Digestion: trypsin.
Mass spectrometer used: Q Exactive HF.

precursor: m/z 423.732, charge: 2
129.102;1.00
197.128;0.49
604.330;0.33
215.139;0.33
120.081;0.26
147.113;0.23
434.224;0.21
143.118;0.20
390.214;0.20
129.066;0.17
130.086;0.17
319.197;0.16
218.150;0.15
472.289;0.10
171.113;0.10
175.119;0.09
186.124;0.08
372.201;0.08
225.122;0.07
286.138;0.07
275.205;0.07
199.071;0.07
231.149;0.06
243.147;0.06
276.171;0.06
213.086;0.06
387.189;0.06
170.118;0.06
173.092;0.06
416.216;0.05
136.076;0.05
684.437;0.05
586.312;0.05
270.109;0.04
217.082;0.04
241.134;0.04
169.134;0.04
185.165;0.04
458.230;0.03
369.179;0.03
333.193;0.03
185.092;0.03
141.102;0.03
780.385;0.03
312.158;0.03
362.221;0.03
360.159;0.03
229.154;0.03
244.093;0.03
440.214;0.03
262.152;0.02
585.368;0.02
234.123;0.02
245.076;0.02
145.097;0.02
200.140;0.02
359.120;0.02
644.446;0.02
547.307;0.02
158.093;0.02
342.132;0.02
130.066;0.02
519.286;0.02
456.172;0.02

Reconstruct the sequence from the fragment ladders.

The neutral mass is 845.449 Da for the 2+ precursor at m/z 423.732.

y ladder (C-terminus first), start = water + proton (19.018):
y1 147.113: +128.095 = K
y2 218.150: +71.037 = A
y3 319.197: +101.047 = T
y4 434.224: +115.027 = D
y5 547.307: +113.083 = L/I
y6 604.330: +57.023 = G
MH+ minus the last y ion: 242.13 = a gap (could be E + L/I, or K + N, in either order)

Result: [242.13]GLDTAK, incomplete where a mass is shown. Each L may be isoleucine.

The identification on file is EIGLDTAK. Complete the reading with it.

EI accounts for the 242.13 gap (calc. 242.127).
Peptide mass: 845.449 Da (calculated).

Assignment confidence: very strong
What each peak is: [(129.102, "y1-H2O"), (130.086, "y1-NH3"), (147.113, "y1"), (200.140, "y2-H2O"), (215.139, "a2"), (218.150, "y2"), (225.122, "b2-H2O"), (286.138, "int GLD"), (319.197, "y3"), (387.189, "int GLDT"), (416.216, "y4-H2O"), (434.224, "y4"), (547.307, "y5"), (604.330, "y6")]